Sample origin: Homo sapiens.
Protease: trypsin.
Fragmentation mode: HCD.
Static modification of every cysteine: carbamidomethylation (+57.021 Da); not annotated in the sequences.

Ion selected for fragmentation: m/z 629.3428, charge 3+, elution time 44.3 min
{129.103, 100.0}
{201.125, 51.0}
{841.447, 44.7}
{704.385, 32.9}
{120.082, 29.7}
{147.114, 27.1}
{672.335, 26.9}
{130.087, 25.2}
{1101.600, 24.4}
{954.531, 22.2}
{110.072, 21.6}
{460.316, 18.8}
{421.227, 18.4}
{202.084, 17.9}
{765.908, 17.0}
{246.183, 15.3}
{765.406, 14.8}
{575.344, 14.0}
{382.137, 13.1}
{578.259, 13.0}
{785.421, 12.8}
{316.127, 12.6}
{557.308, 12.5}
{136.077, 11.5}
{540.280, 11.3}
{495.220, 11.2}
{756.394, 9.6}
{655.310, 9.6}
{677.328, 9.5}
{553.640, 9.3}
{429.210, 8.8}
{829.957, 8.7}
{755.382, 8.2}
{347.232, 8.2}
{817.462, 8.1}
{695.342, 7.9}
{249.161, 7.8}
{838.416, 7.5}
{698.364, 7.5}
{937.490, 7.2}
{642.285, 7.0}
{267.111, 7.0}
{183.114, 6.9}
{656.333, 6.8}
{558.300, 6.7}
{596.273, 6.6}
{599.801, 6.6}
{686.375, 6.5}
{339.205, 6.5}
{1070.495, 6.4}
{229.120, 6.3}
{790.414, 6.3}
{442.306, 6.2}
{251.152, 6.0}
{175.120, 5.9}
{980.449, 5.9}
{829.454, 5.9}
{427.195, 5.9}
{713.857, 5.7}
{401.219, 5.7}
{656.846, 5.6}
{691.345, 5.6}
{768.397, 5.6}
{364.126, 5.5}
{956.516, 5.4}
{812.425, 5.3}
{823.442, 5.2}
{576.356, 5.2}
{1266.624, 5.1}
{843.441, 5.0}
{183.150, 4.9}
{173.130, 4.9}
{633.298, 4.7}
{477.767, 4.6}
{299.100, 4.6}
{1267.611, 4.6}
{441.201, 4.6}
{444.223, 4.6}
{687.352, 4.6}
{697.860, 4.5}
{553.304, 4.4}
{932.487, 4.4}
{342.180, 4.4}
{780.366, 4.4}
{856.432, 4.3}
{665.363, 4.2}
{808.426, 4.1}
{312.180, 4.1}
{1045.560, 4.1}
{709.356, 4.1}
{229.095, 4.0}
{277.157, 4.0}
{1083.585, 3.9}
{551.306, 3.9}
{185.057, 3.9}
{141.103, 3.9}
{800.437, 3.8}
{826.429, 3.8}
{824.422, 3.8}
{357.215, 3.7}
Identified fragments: 147.11 [y(1)], 246.18 [y(2)], 347.23 [y(3)], 460.32 [y(4)], 575.34 [y(5)], 704.39 [y(6)], 841.45 [y(7)], 421.23 [y(7)^2], 954.53 [y(8)], 477.77 [y(8)^2], 1101.60 [y(9)], 551.31 [y(9)^2], 765.41 [y(13)^2], 829.45 [y(14)^2], 553.30 [y(14)^3], 229.12 [b(2)], 357.22 [b(3)], 672.34 [b(6)], 785.42 [b(7)], 932.49 [b(8)], 713.86 [b(12)^2], 129.10 [y(1)-H2O], 130.09 [y(1)-NH3], 442.31 [y(4)-H2O], 686.38 [y(6)-H2O], 823.44 [y(7)-H2O], 824.42 [y(7)-NH3], 1083.59 [y(9)-H2O], 756.39 [y(13)-H2O^2], 339.21 [b(3)-H2O], 540.28 [b(5)-H2O], 655.31 [b(6)-NH3], 768.40 [b(7)-NH3], 201.13 [a(2)], 202.08 [internal-SN], 229.10 [internal-NN], 251.15 [internal-LH], 267.11 [internal-HE], 316.13 [internal-SNN], 342.18 [internal-NNI], 364.13 [internal-HED-H2O], 382.14 [internal-HED], 429.21 [internal-SNNI], 444.22 [internal-KSNN], 495.22 [internal-LHED], 110.07 [imm. H], 120.08 [imm. F], 765.91 [y(13)^2 M+1], 829.96 [y(14)^2 M+1]
Possible identities:
* DLKSNNIFLHEDLTVK, near certain
Molecular formula: C84H136N22O27
Explained intensity: 70%
Bond coverage: 12 of 15
Protein match: Serine/threonine-protein kinase B-raf (BRAF, P15056)
Residues: 576-591
Species: Homo sapiens
Measured neutral mass: 1885.007 Da
Stretches of unproven order: D1-L2, S4-N6